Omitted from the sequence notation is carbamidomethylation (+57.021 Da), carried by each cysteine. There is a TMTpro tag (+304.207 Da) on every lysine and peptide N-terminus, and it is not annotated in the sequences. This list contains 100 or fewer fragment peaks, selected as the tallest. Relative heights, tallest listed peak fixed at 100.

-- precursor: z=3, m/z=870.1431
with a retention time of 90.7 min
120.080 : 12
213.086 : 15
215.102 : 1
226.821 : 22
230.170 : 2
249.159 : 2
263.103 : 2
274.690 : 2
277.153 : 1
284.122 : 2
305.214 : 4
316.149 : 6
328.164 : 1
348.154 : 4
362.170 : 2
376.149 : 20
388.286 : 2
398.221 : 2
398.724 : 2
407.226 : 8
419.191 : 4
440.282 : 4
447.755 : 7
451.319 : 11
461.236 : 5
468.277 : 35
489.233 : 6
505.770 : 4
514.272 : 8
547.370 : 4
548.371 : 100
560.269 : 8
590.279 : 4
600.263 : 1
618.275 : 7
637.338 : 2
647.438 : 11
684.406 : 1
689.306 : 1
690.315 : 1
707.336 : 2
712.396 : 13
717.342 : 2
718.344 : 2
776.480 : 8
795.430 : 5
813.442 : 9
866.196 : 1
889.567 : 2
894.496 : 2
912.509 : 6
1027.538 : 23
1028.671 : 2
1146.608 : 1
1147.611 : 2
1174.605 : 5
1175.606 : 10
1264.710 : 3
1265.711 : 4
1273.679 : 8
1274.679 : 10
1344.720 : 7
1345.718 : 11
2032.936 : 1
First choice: YPFTVDFVAPDYIEVPK
Estimated confidence: 99%
Runners-up: none close
Formula: C114[13C]14H188N20[15N]4O33
Precursor error: -1.8 ppm
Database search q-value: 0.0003
Order not shown by the fragments: P2-F3, P10-Y12
What each peak is: 451.319 (y1) | 548.371 (y2) | 274.690 (y2(2+)) | 647.438 (y3) | 776.480 (y4) | 889.567 (y5) | 1264.710 (y8) | 468.277 (b1) | 712.396 (b3) | 813.442 (b4) | 912.509 (b5) | 1027.538 (b6) | 1174.605 (b7) | 1273.679 (b8) | 1344.720 (b9) | 795.430 (b4-H2O) | 894.496 (b5-H2O) | 440.282 (a1) | 684.406 (a3) | 1146.608 (a7) | 213.086 (int(PD)) | 215.102 (int(VD)) | 249.159 (int(YI-CO)) | 263.103 (int(DF)) | 277.153 (int(YI)) | 284.122 (int(APD)) | 316.149 (int(TVD)) | 362.170 (int(VDF)) | 376.149 (int(PDY)) | 461.236 (int(VDFV)) | 489.233 (int(PDYI)) | 560.269 (int(PFTVD)) | 618.275 (int(PDYIE)) | 707.336 (int(PFTVDF)) | 717.342 (int(PDYIEV)) | 120.080 (F immonium) | 305.214 (tag ion) | 1274.679 (b8 13C)

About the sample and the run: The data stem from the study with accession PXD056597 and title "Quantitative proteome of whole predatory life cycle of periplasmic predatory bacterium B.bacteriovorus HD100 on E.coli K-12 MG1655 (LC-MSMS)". Sample species: Bdellovibrio bacteriovorus HD100. Conditions of this sample: strain: HD100 and K-12 MG1655; material: cell pellet; genotype: wild type; medium: Ca/HEPES buffer. The digesting enzyme was trypsin. Acquisition was done on Orbitrap Fusion Lumos.